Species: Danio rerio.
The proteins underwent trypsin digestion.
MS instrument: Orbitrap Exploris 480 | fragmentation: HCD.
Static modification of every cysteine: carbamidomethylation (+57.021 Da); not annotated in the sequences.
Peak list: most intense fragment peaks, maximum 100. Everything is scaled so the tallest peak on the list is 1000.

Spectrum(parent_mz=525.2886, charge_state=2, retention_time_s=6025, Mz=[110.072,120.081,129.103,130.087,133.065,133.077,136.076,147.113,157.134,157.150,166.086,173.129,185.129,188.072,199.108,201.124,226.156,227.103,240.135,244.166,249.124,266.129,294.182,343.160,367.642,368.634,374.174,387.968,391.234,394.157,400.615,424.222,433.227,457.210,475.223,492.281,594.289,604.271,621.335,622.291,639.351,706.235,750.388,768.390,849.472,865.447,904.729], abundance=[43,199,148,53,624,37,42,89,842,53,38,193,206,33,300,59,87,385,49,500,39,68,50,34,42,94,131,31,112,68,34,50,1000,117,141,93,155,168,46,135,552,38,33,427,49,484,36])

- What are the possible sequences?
  ALPEFTFPK (confidence 0.99)

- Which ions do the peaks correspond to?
  433.23,y7^2
157.13,a2
639.35,y5
244.17,y2
865.45,y7
768.39,y6
227.10,internal PE
199.11,internal PE-28
185.13,b2
120.08,Imm-F
129.10,y1-18
622.29,internal PEFTF
374.17,internal PEF
391.23,y3
492.28,y4
147.11,y1
226.16,y2-18
130.09,y1-17
424.22,y7-18^2
621.34,y5-18
249.12,internal FT
750.39,y6-18

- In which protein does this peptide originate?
  Apolipoprotein Bb, tandem duplicate 1 isoform X1 (apobb.1, A0A8M2B7H0), residues 1209 to 1217.

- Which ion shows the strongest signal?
  The peak at m/z 433.227 is y7^2: the last 7 residues (PEFTFPK), charge 2+.